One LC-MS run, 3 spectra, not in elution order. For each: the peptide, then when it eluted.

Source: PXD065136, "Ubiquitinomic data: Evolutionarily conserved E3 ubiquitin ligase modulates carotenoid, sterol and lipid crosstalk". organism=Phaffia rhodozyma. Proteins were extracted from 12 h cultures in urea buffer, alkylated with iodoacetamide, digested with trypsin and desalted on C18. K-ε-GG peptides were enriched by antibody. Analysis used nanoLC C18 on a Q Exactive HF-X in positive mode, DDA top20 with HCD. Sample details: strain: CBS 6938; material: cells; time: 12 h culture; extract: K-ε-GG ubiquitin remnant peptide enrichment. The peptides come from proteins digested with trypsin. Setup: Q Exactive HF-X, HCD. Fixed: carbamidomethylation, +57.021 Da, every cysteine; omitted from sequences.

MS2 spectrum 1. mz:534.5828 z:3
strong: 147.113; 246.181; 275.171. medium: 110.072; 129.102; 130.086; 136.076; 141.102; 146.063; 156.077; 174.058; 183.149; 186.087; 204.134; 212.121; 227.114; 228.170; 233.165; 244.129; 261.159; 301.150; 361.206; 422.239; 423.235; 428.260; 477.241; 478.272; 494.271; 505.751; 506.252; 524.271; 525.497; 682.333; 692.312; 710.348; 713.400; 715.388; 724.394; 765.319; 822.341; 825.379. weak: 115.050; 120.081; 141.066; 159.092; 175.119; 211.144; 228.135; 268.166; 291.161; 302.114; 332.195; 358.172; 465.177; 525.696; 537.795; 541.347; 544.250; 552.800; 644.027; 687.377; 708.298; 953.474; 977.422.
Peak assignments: 110.072: imm H, 156.077: y1, 186.087: b2, 212.121: y4^2, 227.114: y2, 423.235: y4, 494.271: y5, 682.333: y7, 692.312: b8, 977.422: b11
Peptide: ANSGHPGAPMGMAPVAH
Estimated confidence: near certain, 99%
Recorded at 38.3 min

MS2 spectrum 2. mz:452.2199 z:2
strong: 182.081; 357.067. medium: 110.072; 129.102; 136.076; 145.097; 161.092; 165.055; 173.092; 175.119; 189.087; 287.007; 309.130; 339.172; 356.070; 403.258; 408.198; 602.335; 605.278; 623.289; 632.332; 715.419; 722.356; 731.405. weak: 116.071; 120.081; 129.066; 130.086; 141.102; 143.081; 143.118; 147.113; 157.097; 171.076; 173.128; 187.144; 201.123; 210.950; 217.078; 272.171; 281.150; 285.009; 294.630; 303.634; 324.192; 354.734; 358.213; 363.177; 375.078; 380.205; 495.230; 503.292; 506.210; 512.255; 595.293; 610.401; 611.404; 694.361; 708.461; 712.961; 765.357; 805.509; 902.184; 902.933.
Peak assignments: 110.072: imm H, 136.076: imm Y, 182.081: y1, 281.150: y2, 303.634: b7-NH3^2, 309.130: b4, 380.205: a5, 408.198: b5, 495.230: b6, 595.293: a7, 605.278: b7-H2O, 623.289: b7, 694.361: a8, 722.356: b8
Peptide: GGGHVSQVY
Estimated confidence: near certain, 99%
Recorded at 20.0 min

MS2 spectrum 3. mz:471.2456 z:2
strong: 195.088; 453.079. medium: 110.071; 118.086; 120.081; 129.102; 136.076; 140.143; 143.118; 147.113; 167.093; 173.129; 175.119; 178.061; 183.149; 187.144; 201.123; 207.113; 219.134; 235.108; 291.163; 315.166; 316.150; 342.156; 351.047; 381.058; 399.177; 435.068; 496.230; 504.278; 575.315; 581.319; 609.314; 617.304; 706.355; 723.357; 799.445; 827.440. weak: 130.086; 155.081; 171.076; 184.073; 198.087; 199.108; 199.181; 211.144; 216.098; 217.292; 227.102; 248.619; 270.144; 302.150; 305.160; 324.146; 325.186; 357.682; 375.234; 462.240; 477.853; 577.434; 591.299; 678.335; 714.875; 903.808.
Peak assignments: 110.071: imm H, 118.086: y1, 120.081: imm F, 167.093: a2, 195.088: b2, 201.123: y2-H2O, 219.134: y2, 248.619: b5^2, 302.150: internal-FGP, 305.160: b6^2, 315.166: y3-H2O, 316.150: y3-NH3, 324.146: b3-H2O, 325.186: internal-PLN, 342.156: b3, 399.177: b4, 462.240: precursor-H2O^2, 496.230: b5, 581.319: a6, 591.299: b6-H2O, 609.314: b6, 723.357: b7
Peptide: GHFGPLNTV
Estimated confidence: near certain, 99%
Recorded at 61.7 min